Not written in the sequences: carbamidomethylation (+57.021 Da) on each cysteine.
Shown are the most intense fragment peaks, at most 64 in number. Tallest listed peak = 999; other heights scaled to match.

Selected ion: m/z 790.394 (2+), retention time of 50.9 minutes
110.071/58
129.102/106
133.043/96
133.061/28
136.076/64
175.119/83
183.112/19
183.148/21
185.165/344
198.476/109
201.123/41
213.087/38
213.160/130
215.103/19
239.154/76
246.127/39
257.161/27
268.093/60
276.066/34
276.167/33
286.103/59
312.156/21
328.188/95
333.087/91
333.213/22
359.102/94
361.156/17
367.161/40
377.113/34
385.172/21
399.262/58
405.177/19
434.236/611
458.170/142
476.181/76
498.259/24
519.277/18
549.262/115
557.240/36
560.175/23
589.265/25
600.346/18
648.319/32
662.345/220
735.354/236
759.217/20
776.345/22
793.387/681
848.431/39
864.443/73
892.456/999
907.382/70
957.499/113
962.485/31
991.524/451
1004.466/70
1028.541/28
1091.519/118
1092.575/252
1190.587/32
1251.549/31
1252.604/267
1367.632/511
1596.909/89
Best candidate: IVDCTVVMLDGTTR
Probability correct: 70%
Runners-up: LVDCTVVMLDGTTR, probability 30%
Mass alone cannot separate the I and L versions.
Observed mass: 1578.773 Da
Labelled peaks for the first candidate:
110.071/58 <?>
129.102/106 <?>
133.043/96 <C(cam) immonium>
133.061/28 <?>
136.076/64 <?>
175.119/83 <y1>
183.112/19 <TV-H2O internal>
183.148/21 <?>
185.165/344 <a2>
198.476/109 <?>
201.123/41 <TV internal>
213.087/38 <?>
213.160/130 <b2>
215.103/19 <VD internal>
239.154/76 <?>
246.127/39 <?>
257.161/27 <?>
268.093/60 <?>
276.066/34 <DC internal>
276.167/33 <y2>
286.103/59 <?>
312.156/21 <?>
328.188/95 <b3>
333.087/91 <?>
333.213/22 <?>
359.102/94 <DCT-H2O internal>
361.156/17 <CTV internal>
367.161/40 <?>
377.113/34 <DCT internal>
385.172/21 <?>
399.262/58 <?>
405.177/19 <?>
434.236/611 <y4>
458.170/142 <?>
476.181/76 <VDCT internal>
498.259/24 <?>
519.277/18 <?>
549.262/115 <y5>
557.240/36 <?>
560.175/23 <?>
589.265/25 <b5>
600.346/18 <?>
648.319/32 <?>
662.345/220 <y6>
735.354/236 <?>
759.217/20 <?>
776.345/22 <?>
793.387/681 <y7>
848.431/39 <?>
864.443/73 <?>
892.456/999 <y8>
907.382/70 <?>
957.499/113 <?>
962.485/31 <?>
991.524/451 <y9>
1004.466/70 <?>
1028.541/28 <?>
1091.519/118 <?>
1092.575/252 <y10>
1190.587/32 <?>
1251.549/31 <?>
1252.604/267 <y11>
1367.632/511 <y12>
1596.909/89 <?>

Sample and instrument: The specimen is from Schistosoma mansoni. Experimental condition: material: esophageal fragment; time: adult, 45 days after mouse infection. Proteins were digested with trypsin.